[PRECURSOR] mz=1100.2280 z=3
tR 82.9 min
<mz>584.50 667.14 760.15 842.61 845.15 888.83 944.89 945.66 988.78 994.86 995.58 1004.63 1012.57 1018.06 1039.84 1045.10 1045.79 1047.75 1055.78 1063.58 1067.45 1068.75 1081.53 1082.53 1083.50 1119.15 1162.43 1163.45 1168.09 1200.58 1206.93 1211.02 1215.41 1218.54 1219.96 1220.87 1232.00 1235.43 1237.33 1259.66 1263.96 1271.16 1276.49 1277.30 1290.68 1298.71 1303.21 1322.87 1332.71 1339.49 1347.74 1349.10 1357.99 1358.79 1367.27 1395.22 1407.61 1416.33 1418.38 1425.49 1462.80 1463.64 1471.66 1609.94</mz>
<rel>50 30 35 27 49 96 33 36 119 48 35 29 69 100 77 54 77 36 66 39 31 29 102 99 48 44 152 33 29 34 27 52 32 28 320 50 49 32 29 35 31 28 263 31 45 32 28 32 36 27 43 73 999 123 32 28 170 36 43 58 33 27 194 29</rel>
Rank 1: unidentified
Precursor neutral mass: 3297.662 Da

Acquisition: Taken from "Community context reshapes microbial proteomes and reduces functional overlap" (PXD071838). Peptides were produced with trypsin as the protease. The fragments were produced by CID. Fragment masses are of low resolution, good to about 0.5 m/z.